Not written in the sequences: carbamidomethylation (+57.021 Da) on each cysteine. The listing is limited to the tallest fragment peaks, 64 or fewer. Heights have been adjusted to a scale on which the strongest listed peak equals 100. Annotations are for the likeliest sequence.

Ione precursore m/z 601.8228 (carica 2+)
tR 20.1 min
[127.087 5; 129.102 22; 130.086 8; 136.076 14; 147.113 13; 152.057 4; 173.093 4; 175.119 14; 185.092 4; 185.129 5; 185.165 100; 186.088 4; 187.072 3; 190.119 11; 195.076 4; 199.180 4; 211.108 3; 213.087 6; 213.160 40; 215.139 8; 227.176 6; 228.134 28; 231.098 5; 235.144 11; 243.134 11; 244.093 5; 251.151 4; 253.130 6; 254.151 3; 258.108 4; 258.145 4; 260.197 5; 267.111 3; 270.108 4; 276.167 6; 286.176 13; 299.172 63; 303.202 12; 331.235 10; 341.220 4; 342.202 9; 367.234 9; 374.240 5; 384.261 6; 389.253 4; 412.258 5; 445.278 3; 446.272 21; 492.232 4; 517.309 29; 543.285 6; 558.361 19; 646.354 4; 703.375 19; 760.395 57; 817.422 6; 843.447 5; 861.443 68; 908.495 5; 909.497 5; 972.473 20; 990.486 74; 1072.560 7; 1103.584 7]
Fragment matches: y1 +R (175.119), y2 +T (276.167), y3 +I (389.253), y4 +G (446.272), y5 +A (517.309), y6 +E (646.354), y7 +G (703.375), y8 +G (760.395), y9 +T (861.443), y10 +E (990.486), b2 +VL (213.160), b3 +E (342.202), y10-H2O (972.473), y11-H2O++ (543.285), a2 (185.165), int(GE) (187.072), int(ET-H2O) (213.087), int(IT) (215.139), int(ET) (231.098), int(LE) (243.134), int(GGE) (244.093), int(GEA) (258.108)
Assignment: VLETGGEAGITR - high
Modifications: none; Molecular formula: C50H87N15O19; Monoisotopic mass: 1201.6303 Da; Precursor mass error: +0.6 ppm; Backbone bonds with an ion: 10 of 11; From protein: Zinc finger CCCH-type antiviral protein 1 (ZC3HAV1, Q7Z2W4); Protein positions: 51-62; Neutral mass: 1201.631 Da

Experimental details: Derived from Homo sapiens. Experimental condition: clinical group: histologically normal; time: adult; material: monocytes; extract: basic reversed-phase peptide fractionation; method: basic reversed-phase fractionation, LTQ Orbitrap Elite; fraction: 19. Peptides were fragmented with HCD.